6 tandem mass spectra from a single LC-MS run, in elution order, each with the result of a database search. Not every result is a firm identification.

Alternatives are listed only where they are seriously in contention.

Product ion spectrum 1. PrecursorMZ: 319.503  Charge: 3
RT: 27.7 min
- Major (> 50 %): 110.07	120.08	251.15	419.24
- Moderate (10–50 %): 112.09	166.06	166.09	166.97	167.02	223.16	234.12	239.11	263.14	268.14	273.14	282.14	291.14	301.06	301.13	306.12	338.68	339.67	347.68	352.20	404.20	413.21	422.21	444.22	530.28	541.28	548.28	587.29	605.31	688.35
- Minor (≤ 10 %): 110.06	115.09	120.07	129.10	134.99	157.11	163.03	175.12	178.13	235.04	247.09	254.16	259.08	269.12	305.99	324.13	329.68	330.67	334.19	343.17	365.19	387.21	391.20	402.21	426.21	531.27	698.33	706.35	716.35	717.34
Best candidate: LHTGERPF
Confidence in the match: leaning, 75%
Other contenders: IHTGERPF [doubtful, 25%]
Identified fragments (first sequence): imm. F at 120.08, b2+ at 251.15, imm. H at 110.07, y3+ at 419.24, y2+ at 263.14, y7-H2O++ at 413.21, b6-H2O++ at 338.68, internal-TGER at 444.22, y4-H2O+ at 530.28, b6++ at 347.68, y5-H2O+ at 587.29, y7++ at 422.21, y1+ at 166.09, y4+ at 548.28, internal-HT at 239.11, a2+ at 223.16, b3+ at 352.20, y6-H2O+ at 688.35, y5+ at 605.31, imm. R-NH3 at 112.09, internal-RP at 254.16, internal-GER at 343.17, b3-H2O+ at 334.19, y6+ at 706.35, b7-H2O++ at 387.21, y3-NH3+ at 402.21

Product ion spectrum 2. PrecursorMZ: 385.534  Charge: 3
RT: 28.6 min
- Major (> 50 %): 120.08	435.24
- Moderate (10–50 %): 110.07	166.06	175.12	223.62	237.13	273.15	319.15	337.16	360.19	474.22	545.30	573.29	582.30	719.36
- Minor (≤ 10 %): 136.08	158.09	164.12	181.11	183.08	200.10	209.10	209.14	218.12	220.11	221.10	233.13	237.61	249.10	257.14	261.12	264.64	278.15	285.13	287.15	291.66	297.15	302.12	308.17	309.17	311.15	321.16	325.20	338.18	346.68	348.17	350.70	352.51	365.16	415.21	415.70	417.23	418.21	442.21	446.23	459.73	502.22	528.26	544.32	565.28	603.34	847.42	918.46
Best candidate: VHAQHFPYR
Confidence in the match: confident, 99%
Identified fragments: y3+ at 435.24, imm. F at 120.08, imm. H at 110.07, y4+ at 582.30, y1+ at 175.12, b2+ at 237.13, internal-HAQH at 474.22, y5+ at 719.36, b5+ at 573.29, internal-HAQ at 337.16, y5++ at 360.19, a5+ at 545.30, y3-NH3+ at 418.21, y8+++ at 352.51, b5++ at 287.15, internal-HA at 209.10, y2+ at 338.18, b3+ at 308.17, y8++ at 528.26, y3++ at 218.12, internal-PY-CO at 233.13, y7++ at 459.73, a2+ at 209.14, y7+ at 918.46, y6+ at 847.42, y2-NH3+ at 321.16, y3-H2O+ at 417.23, internal-HF-CO at 257.14, internal-HF at 285.13, internal-PY at 261.12, y4++ at 291.66, internal-HA-CO at 181.11, y1-NH3+ at 158.09, imm. Y at 136.08, y6-NH3++ at 415.70, y4-NH3+ at 565.28, internal-AQ at 200.10

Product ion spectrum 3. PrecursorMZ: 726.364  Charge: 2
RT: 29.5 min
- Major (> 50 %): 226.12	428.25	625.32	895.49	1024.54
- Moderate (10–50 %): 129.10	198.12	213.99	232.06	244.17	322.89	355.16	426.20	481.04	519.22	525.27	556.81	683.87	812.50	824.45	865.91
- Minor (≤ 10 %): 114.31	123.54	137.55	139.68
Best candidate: MAPQEAVPAEPSPK
Confidence in the match: fairly confident, 90%
Identified fragments: y12++ at 625.32, y4+ at 428.25, y10+ at 1024.54, internal-PQ at 226.12, y9+ at 895.49, internal-APQE at 426.20, internal-PQE at 355.16, internal-PQEAV at 525.27, y1-H2O+ at 129.10, y8+ at 824.45, y2+ at 244.17, internal-PQ-CO at 198.12

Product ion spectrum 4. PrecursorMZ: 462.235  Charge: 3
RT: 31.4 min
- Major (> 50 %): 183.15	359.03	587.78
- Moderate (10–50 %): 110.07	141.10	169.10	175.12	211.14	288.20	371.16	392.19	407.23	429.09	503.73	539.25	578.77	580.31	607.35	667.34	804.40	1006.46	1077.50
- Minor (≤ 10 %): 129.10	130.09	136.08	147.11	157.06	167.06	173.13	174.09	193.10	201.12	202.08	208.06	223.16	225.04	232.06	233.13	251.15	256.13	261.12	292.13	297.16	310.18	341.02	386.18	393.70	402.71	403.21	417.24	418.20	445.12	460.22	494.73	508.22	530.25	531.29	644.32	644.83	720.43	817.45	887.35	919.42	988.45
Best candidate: PLPASDHSYELR
Confidence in the match: confident, 99%
Identified fragments: y10++ at 587.78, a2+ at 183.15, y5+ at 667.34, y2+ at 288.20, y6+ at 804.40, y9++ at 539.25, y10-H2O++ at 578.77, y8+ at 1006.46, y8++ at 503.73, b2+ at 211.14, internal-PASD at 371.16, y1+ at 175.12, imm. H at 110.07, y10+++ at 392.19, internal-PA-CO at 141.10, internal-PA at 169.10, y4+ at 580.31, y9+ at 1077.50, y8-H2O++ at 494.73, y9-H2O++ at 530.25, y6-H2O++ at 393.70, imm. Y at 136.08, y7+ at 919.42, y6++ 13C at 403.21, y6++ at 402.71, y3+ at 417.24, internal-PASDH at 508.22, internal-PAS at 256.13, y11++ at 644.32, y8-H2O+ at 988.45, y7++ at 460.22

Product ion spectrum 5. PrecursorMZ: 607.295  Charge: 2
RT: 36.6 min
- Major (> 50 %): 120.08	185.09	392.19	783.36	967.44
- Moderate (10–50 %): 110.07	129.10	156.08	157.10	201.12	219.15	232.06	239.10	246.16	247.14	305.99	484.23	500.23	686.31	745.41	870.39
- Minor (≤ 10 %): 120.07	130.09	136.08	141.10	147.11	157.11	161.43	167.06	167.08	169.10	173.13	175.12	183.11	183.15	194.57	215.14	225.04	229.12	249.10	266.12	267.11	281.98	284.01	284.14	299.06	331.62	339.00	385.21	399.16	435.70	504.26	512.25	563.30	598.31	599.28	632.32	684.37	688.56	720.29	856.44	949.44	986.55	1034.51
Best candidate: VFPSPSSLDQH
Confidence in the match: confident, 99%
Identified fragments: y7+ at 783.36, y7++ at 392.19, imm. F at 120.08, internal-PS at 185.09, y9+ at 967.44, a2+ at 219.15, internal-PS-CO at 157.10, y9++ at 484.23, y8+ at 870.39, imm. H at 110.07, internal-SL at 201.12, y6+ at 686.31, internal-PSSLD at 500.23, b2+ at 247.14, y1+ at 156.08, y2+ at 284.14, y5+ at 599.28, y2-NH3+ at 267.11, y4+ at 512.25, y3+ at 399.16, internal-SL-CO at 173.13, internal-SL-H2O at 183.11, y9-H2O+ at 949.44, internal-PSSL at 385.21, internal-PS-H2O at 167.08, y2-H2O+ at 266.12, internal-LD at 229.12, y8++ at 435.70

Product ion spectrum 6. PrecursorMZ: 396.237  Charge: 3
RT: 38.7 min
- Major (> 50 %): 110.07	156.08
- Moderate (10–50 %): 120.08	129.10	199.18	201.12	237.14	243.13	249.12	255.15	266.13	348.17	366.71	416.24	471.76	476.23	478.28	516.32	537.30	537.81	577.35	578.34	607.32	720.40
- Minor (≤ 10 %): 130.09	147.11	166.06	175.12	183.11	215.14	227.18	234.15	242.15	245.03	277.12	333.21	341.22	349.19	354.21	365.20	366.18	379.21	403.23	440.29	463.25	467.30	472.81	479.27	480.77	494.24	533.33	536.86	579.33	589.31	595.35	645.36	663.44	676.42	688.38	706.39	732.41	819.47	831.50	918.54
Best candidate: LLEVHQLVVH
Confidence in the match: confident, 99%
Identified fragments: y1+ at 156.08, imm. H at 110.07, a2+ at 199.18, y6++ at 366.71, y2+ at 255.15, b9++ at 516.32, y8-H2O++ at 471.76, internal-LE at 243.13, b6+ at 720.40, internal-VHQL at 478.28, y7++ at 416.24, y2-H2O+ at 237.14, internal-EVH-H2O at 348.17, internal-HQ at 266.13, y6+ at 732.41, internal-LE-CO at 215.14, y4+ at 467.30, y5+ at 595.35, y3+ at 354.21, internal-EVH at 366.18, internal-EVHQ at 494.24, b2+ at 227.18, internal-HQL at 379.21, y8++ at 480.77, internal-VHQ at 365.20, internal-QLV at 341.22, internal-QLVV at 440.29, internal-QL at 242.15

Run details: The sample originates from Homo sapiens. Fragment ions were generated by HCD.